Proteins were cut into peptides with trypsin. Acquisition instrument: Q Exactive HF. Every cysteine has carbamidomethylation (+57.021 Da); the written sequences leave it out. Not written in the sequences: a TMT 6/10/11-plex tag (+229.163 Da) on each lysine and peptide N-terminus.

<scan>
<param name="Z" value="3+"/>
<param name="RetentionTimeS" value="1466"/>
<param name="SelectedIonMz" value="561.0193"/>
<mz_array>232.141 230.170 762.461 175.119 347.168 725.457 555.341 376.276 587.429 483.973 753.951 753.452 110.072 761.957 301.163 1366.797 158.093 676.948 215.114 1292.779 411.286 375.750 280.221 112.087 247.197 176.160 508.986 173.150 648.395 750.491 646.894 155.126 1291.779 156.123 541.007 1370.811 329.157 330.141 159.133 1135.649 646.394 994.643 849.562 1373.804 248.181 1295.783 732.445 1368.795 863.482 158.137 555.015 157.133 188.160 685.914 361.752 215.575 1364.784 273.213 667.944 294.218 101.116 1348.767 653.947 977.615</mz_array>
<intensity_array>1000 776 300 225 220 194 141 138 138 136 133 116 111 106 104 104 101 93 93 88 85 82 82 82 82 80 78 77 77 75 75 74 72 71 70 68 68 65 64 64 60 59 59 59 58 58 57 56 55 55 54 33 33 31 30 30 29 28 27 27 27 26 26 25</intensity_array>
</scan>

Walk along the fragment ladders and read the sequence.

From precursor m/z 561.0193 and charge 3+, the neutral mass comes to 1680.036 Da.

y ladder from the C-terminus, baseline water + proton = 19.018:
y1 175.119: +156.101 = R
y2 232.141: +57.022 = G
y3 347.168: +115.027 = D
Delta mass, final y ion to intact peptide (MH+): 1333.88 = an open gap

b series, read from the N-terminus, beginning at a proton (1.007):
b1 587.429: +586.422 = K(+229.16) with the terminal +229.16
b2 750.491: +163.062 = Y
b3 849.562: +99.071 = V
b4 977.615: +128.053 = Q

Joining the ladders at b 977.615 and y 347.168: 357.27 = K(+229.16)

For the matched peptide, KYVQKDGR, the calculated mass is 1680.029 Da.

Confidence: firm, 99%
Peak labels: 112.09 = imm. R-NH3, 158.09 = y1-NH3+, 175.12 = y1+, 215.11 = y2-NH3+, 230.17 = whole tag, 232.14 = y2+, 294.22 = b1++, 329.16 = y3-H2O+, 330.14 = y3-NH3+, 347.17 = y3+, 375.75 = b2++, 555.02 = p-H2O+++, 555.34 = p-NH3+++, 587.43 = b1+, 667.94 = b5++, 725.46 = b6++, 750.49 = b2+, 849.56 = b3+, 977.62 = b4+